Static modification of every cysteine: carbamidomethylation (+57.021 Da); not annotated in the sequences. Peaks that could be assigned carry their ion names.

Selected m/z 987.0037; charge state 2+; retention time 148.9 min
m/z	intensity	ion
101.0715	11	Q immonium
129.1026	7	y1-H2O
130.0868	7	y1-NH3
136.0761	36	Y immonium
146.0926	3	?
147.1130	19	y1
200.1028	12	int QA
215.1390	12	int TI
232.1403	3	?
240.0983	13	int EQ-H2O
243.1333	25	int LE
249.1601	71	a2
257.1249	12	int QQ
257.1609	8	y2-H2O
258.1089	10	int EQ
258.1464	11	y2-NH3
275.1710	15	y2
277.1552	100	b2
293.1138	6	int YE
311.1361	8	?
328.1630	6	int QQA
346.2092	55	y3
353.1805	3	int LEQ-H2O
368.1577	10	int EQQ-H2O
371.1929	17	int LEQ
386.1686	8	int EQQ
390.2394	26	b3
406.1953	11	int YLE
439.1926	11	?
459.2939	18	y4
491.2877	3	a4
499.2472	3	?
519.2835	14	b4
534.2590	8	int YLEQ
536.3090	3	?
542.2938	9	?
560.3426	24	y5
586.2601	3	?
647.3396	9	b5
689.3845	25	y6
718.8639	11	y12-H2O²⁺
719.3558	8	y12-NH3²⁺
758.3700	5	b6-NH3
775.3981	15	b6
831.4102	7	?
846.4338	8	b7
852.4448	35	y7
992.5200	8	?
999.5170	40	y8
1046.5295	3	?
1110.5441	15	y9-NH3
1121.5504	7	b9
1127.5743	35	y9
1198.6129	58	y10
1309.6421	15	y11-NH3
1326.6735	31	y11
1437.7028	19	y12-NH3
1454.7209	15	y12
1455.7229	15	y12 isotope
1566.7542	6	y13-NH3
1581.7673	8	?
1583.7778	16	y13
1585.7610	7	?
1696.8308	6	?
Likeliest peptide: LYLEQQAQFYETIAQK
Confidence: almost certain, 99%
Modified residues: none
Monoisotopic mass: 1971.9942 Da
Precursor error: -0.7 ppm
Matched intensity: 92%
Cleavages seen: 14 of 15
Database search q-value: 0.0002
Precursor neutral mass: 1971.993 Da

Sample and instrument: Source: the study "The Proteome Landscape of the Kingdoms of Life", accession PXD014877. Experimental condition: organism: Gallus gallus; fraction: high-pH fraction 7. Protease: trypsin. The instrument in this experiment was Q Exactive; ions were fragmented by HCD.